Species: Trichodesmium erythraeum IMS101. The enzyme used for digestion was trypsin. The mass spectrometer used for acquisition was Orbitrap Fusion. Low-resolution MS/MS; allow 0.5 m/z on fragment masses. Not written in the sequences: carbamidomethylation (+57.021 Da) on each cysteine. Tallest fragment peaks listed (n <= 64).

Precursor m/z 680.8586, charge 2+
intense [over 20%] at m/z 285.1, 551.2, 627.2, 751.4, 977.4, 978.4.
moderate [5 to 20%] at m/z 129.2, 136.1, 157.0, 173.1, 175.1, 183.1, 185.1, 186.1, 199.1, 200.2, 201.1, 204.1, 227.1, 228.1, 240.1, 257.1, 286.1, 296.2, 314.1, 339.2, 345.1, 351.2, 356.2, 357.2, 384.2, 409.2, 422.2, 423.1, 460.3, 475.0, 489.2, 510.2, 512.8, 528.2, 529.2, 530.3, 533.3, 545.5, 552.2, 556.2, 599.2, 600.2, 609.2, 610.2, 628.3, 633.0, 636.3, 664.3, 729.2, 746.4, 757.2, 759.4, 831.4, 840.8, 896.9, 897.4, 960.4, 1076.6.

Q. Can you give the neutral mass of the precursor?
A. 1359.703 Da, which is the difference m/z − 1.00728 multiplied by 2.

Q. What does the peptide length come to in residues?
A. 13 residues in total.

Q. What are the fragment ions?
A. 157.0: b2, 186.1: y2-H2O, 204.1: y2, 257.1: a3, 285.1: b3, 351.2: y3, 356.2: a4, 384.2: b4, 422.2: y4, 423.1: y4 isotope, 489.2: y9++, 533.3: y5-H2O, 551.2: y5, 664.3: y6, 751.4: y7, 960.4: y9-NH3, 977.4: y9, 978.4: y9 isotope, 1076.6: y10

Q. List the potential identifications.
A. VGQVPESLEAFGK (confidence 0.99)